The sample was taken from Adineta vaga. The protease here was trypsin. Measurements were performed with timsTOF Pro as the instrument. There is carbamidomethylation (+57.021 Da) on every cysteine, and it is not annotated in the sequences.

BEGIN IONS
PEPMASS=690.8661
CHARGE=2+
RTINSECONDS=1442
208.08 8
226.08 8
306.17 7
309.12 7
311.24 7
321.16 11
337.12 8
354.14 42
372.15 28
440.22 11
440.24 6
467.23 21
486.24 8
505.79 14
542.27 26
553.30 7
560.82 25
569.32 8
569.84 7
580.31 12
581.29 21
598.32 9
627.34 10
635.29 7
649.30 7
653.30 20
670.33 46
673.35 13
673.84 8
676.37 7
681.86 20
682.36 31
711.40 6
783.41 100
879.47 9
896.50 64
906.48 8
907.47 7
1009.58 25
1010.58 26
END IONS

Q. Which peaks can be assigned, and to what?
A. y4 at 542.27 | y5 at 670.33 | y6 at 783.41 | y7 at 896.50 | y8 at 1009.58 | y9²⁺ at 569.32 | b3 at 372.15 | b5 at 598.32 | y5-NH3 at 653.30 | y7-NH3 at 879.47 | y7-NH3²⁺ at 440.24 | y9-NH3²⁺ at 560.82 | b2-H2O at 226.08 | b3-H2O at 354.14 | b4-H2O at 467.23 | b5-H2O at 580.31 | b5-NH3 at 581.29 | p-H2O²⁺ at 681.86 | p-NH3²⁺ at 682.36 | y8 iso1 at 1010.58

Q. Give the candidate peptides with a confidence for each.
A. ENQLLLQTHER
Estimated confidence: confident
Lower-ranked matches: none